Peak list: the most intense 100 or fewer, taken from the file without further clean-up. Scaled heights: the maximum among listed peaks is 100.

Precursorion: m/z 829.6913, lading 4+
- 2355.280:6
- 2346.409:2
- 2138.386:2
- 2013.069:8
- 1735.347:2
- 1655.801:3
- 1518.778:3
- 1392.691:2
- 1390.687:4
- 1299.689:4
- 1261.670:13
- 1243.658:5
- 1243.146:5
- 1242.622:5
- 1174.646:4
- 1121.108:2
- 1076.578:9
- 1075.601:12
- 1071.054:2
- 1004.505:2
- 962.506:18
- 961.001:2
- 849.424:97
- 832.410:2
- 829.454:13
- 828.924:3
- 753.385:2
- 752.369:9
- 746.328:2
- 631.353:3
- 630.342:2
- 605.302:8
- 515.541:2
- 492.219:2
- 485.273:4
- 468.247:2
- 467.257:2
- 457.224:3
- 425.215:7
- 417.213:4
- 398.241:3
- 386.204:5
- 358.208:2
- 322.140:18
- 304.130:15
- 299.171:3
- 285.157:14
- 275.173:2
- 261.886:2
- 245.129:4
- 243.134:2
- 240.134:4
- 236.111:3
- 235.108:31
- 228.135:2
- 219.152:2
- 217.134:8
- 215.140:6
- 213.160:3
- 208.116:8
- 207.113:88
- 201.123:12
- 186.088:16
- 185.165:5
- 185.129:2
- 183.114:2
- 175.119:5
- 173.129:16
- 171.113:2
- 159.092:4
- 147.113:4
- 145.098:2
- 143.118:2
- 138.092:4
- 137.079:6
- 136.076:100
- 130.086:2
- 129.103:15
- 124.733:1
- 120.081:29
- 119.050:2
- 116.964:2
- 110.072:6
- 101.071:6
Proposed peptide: AYSLGQVIEDVKPFIHQESVIIPFLN(-17.03)GYR (0.70)
Peak labels:
ion	m/z
Imm-Q	101.071
Imm-H	110.072
Imm-F	120.081
Imm-Y	136.076
Imm-Y M+1	137.079
internal LG-CO	143.118
internal LG	171.113
internal SL-CO	173.129
y1	175.119
internal SL-H2O	183.114
internal VI-CO	185.165
internal GQ	186.088
internal SL	201.123
a2	207.113
a2 M+1	208.116
internal VI	213.160
internal IE-CO	215.140
internal PF-CO	217.134
internal QV	228.135
b2	235.108
b2 M+1	236.111
internal IE	243.134
internal PF	245.129
internal GQV	285.157
internal LGQ	299.171
b3-H2O	304.130
b3	322.140
internal SLGQ	386.204
internal LGQV	398.241
b4-H2O	417.213
y7²⁺	425.215
y4	492.219
y5	605.302
y11²⁺	631.353
y6	752.369
y7-NH3	832.410
y7	849.424
y8	962.506
y9	1075.601
y10	1174.646
y11	1261.670
y13	1518.778
y17	2013.069
y20	2355.280

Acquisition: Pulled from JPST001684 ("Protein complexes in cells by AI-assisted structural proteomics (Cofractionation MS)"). The sample comes from Bacillus subtilis subsp. subtilis str. 168. Experimental condition: strain: 168. Proteins were proteolysed with trypsin. Run on Q Exactive.